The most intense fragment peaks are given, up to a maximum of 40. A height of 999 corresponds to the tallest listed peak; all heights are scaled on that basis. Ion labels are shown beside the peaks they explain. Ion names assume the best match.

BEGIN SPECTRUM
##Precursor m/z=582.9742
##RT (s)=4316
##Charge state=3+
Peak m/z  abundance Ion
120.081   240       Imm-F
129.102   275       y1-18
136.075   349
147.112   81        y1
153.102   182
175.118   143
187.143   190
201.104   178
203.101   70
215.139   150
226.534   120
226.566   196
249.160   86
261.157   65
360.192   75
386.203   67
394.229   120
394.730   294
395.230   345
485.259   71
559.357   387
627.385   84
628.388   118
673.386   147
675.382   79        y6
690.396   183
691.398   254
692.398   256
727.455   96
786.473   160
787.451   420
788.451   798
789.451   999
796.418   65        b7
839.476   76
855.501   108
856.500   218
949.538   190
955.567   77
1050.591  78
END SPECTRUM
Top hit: KINPDVEFEIVNMAK (confidence 60%)

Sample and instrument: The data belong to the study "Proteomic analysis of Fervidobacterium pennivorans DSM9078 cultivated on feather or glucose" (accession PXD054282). The sample under study is from Fervidobacterium pennivorans DSM 9078. Recorded for this sample: strain: DSM 9078; genome: CP003260. For digestion, trypsin was used. Which instrument? Orbitrap Exploris 480.